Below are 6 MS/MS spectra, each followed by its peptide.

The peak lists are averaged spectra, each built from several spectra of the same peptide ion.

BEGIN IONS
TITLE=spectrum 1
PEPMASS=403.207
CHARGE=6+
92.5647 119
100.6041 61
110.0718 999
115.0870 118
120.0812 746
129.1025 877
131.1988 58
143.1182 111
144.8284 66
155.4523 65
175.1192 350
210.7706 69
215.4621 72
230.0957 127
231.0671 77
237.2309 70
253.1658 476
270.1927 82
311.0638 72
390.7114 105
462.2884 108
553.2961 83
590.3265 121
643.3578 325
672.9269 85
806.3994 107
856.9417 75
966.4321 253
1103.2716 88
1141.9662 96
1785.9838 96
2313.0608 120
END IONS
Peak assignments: 175.1192 y1 +R, 590.3265 y5, 806.3994 y7 +SE, 966.4321 y8 +C[Carbamidomethyl], 270.1927 b2 +IR, 643.3578 b5 +FPE, 390.7114 b6^2 +H, 253.1658 b2-NH3, 110.0718 imm. H, 120.0812 imm. F
Best match: IRFPEHCGIGIKPC[Carbamidomethyl]SEEGTKR
Reliability: 90%
Formula: C103H168N32O31S2
Matched intensity: 57%

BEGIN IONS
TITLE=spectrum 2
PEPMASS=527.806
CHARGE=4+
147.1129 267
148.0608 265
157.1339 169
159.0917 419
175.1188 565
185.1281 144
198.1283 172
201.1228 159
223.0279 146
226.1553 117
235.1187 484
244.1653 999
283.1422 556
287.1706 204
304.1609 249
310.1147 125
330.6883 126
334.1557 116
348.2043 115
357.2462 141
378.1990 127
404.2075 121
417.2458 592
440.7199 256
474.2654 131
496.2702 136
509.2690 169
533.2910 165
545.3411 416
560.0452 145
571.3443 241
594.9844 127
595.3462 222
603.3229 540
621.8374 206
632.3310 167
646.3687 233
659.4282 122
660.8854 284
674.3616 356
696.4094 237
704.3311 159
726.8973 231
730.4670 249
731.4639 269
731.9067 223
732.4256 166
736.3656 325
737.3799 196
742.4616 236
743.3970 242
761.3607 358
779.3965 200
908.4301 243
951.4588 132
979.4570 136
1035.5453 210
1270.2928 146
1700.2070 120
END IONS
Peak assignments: 147.1129 y1 +K, 244.1653 y2 +P, 357.2462 y3 +L, 571.3443 y5 +VD, 660.8854 y13^2, 696.4094 y14^2 +A, 731.9067 y15^2 +A, 533.2910 b4, 646.3687 b5 +L, 621.8374 b12^2, 226.1553 y2-H2O, 159.0917 imm. W
Best match: KAFWLAASGRPGPVVVDLPK
Reliability: 90%
Formula: C100H158N26O24
Matched intensity: 25%

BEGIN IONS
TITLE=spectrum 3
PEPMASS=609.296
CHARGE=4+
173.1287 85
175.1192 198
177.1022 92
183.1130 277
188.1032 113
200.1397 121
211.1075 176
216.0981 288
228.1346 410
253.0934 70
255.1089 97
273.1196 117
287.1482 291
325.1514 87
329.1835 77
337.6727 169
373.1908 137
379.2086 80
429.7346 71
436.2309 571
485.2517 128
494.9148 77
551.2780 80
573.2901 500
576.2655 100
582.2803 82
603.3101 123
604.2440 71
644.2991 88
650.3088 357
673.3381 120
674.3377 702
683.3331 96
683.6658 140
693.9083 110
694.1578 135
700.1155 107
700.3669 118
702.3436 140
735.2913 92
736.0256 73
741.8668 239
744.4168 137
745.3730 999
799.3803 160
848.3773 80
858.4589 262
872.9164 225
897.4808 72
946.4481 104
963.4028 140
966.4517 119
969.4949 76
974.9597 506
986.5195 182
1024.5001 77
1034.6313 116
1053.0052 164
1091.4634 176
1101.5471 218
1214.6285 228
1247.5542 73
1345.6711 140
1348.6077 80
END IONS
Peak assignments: 175.1192 y1 +R, 379.2086 y3 +GF, 436.2309 y4 +G, 573.2901 y5 +H, 287.1482 y5^2, 674.3377 y6 +T, 337.6727 y6^2, 745.3730 y7 +A, 373.1908 y7^2, 858.4589 y8 +I, 429.7346 y8^2, 986.5195 y9 +Q, 1101.5471 y10 +D, 551.2780 y10^2, 1214.6285 y11 +L, 1345.6711 y12 +M, 673.3381 y12^2, 741.8668 y13^2 +H, 494.9148 y13^3, 799.3803 y14^2 +D, 872.9164 y15^2 +F, 582.2803 y15^3, 946.4481 y16^2 +F, 974.9597 y17^2 +G, 650.3088 y17^3, 1024.5001 y18^2 +V, 683.3331 y18^3, 1053.0052 y19^2 +G, 702.3436 y19^3, 736.0256 y20^3 +T, 969.4949 y9-NH3, 485.2517 y9-NH3^2, 966.4517 y17-NH3^2, 211.1075 b2-H2O, 253.0934 internal-DH, 683.6658 y18^3 M+1
Best match: IN[Deamidated]TGVGFFDHMLDQIATHGGFR
Reliability: 99%
Formula: C109H160N30O32S
Matched intensity: 69%

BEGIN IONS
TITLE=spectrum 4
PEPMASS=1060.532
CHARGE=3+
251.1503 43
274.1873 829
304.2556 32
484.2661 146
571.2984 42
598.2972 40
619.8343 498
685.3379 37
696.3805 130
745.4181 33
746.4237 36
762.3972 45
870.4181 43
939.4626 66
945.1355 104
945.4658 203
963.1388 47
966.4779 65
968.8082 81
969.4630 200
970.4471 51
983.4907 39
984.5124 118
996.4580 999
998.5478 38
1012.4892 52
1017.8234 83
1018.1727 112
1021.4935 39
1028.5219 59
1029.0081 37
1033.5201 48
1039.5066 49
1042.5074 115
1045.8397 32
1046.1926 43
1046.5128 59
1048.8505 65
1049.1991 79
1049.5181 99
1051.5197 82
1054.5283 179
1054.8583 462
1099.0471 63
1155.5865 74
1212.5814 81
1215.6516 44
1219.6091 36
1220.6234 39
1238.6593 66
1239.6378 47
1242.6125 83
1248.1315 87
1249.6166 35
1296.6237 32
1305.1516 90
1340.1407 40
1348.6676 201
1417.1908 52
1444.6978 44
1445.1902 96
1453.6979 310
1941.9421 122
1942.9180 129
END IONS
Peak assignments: 274.1873 y2 +VR, 696.3805 y6, 1238.6593 y11, 619.8343 y11^2, 762.3972 y14^2 +VAD, 984.5124 y18^2, 1099.0471 y20^2 +ND, 1155.5865 y21^2 +L, 1219.6091 y22^2 +Q, 1248.1315 y23^2 +G, 1305.1516 y24^2 +N, 1348.6676 y25^2 +S, 1417.1908 y26^2 +H, 945.1355 y26^3, 968.8082 y27^3 +A, 1017.8234 y28^3 +F, 484.2661 b4, 571.2984 b5 +S, 685.3379 b6 +N, 870.4181 b8 +GQ, 983.4907 b9 +L, 1212.5814 b11 +ND, 1941.9421 b18, 1242.6125 b23^2, 1453.6979 b27^2, 1033.5201 y19-NH3^2, 1340.1407 y25-NH3^2, 966.4779 b9-NH3, 1444.6978 b27-H2O^2, 1445.1902 b27-NH3^2, 1054.5283 prec-H2O^3, 1054.8583 prec-NH3^3, 945.4658 y26^3 M+1, 1018.1727 y28^3 M+1, 1942.9180 b18 M+1
Best match: KFAHSNGQLNDTLTEVADGTLRDLGHDVR
Reliability: 90%
Formula: C134H215N43O47
Matched intensity: 65%

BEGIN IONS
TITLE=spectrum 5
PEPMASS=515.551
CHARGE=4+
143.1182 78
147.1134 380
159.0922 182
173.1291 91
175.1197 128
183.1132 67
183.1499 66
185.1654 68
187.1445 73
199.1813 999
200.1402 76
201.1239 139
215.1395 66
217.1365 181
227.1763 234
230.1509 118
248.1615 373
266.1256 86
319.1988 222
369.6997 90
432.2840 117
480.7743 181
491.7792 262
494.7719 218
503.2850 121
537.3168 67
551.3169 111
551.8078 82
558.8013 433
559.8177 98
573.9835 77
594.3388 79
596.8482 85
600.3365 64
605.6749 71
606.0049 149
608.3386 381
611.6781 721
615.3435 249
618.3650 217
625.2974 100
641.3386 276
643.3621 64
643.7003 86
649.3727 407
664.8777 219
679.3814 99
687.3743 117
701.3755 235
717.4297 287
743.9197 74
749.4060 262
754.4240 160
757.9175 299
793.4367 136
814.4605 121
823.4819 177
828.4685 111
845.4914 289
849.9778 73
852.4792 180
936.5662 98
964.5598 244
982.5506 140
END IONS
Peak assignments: 147.1134 y1 +K, 248.1615 y2 +T, 319.1988 y3 +A, 432.2840 y4 +L, 618.3650 y5 +W, 717.4297 y6 +V, 845.4914 y7 +Q, 982.5506 y8 +H, 491.7792 y8^2, 596.8482 y10^2 +PL, 573.9835 y14^3, 611.6781 y15^3 +I, 649.3727 y16^3 +I, 227.1763 b2 +II, 964.5598 b8, 814.4605 b13^2, 230.1509 y2-H2O, 828.4685 y7-NH3, 199.1813 a2, 936.5662 a8, 266.1256 internal-HQ, 159.0922 imm. W
Best match: IIINRQEPLHQVWLATK
Reliability: 99%
Formula: C95H155N27O24
Matched intensity: 49%

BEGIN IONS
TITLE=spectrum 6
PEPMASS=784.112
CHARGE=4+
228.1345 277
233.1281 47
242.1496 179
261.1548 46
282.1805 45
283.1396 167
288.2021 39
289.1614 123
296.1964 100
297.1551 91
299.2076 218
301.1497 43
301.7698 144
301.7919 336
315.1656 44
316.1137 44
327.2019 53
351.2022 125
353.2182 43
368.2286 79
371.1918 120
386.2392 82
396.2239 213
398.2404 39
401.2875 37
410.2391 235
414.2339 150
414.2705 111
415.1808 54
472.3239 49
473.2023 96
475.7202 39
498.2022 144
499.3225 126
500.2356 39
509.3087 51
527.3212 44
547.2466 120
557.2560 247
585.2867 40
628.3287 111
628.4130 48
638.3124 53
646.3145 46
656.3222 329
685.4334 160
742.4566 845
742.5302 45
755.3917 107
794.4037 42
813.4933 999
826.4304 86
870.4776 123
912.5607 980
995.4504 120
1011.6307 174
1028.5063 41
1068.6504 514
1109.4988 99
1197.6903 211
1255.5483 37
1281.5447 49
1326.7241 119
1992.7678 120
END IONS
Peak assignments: 289.1614 y2 +NR, 547.2466 y4 +EE, 646.3145 y5 +V, 995.4504 y8 +PDH, 1109.4988 y9 +N, 1281.5447 y11 +GD, 228.1345 b3 +IGG, 327.2019 b4 +V, 414.2339 b5 +S, 527.3212 b6 +L, 396.2239 b5-H2O, 509.3087 b6-H2O, 299.2076 a4, 386.2392 a5, 499.3225 a6
Best match: IGGVSLPPYDSLN[Deamidated]LGAHC[Carbamidomethyl]GDNPDHVEENR
Reliability: 90%
Formula: C132H201N39O48S
Matched intensity: 18%

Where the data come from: Taxonomy: Escherichia coli. Fragmentation type: HCD.